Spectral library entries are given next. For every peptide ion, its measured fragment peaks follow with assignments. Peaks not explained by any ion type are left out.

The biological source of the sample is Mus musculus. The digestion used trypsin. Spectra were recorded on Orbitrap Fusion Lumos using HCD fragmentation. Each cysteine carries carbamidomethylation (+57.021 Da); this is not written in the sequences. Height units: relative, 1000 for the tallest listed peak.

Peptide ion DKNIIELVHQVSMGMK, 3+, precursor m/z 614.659
129.101:1000 <y1-H2O+>
130.086:185 <y1-NH3+>
147.112:342 <y1+>
226.118:589 <b2-H2O+>
244.129:374 <b2+>
335.173:156 <y3+>
341.217:169 <NII internal>
356.220:180 <IIE internal>
358.171:233 <b3+>
459.220:336 <y8++>
471.258:156 <b4+>
553.244:199 <y5+>
565.295:163 <y10++>
576.319:273 <y15+++>
608.984:203 <precursor-NH3+++>
629.817:225 <y11++>
652.313:297 <y6+>
686.362:575 <y12++>
742.903:312 <y13++>
763.351:158 <y7-NH3+>
780.375:410 <y7+>
799.924:469 <y14++>
800.424:571 <y14++ 13C>
917.438:673 <y8+>
1016.510:210 <y9+>
1129.579:203 <y10+>
Chance of being right: 0.99